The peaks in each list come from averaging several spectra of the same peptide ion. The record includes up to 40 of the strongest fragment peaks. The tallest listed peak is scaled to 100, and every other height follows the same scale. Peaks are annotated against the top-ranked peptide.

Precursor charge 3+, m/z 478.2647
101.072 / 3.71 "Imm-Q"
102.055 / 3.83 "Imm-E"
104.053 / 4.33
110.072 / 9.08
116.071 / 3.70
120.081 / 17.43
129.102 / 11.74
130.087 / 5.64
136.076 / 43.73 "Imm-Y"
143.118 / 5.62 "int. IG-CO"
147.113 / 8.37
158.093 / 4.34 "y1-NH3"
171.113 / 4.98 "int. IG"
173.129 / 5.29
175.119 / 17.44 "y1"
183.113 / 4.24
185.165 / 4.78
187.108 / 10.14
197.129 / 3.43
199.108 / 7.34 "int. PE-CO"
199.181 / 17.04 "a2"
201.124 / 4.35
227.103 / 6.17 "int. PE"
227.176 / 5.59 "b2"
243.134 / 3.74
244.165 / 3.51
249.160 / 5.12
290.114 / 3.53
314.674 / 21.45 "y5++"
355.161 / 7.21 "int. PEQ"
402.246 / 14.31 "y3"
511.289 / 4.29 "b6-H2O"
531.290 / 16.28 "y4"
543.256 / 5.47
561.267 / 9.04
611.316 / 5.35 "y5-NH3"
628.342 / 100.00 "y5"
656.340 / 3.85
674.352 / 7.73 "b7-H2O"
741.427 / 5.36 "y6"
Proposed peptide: IIGTGSYLPEQVR
Confidence in the match: 99%
Bond coverage: 6 of 12 | Organism: Escherichia coli | Order not fixed by the main ion series: G3-Y7, Q11-V12

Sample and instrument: Sample: Escherichia coli. The technique used to fragment the peptides was HCD.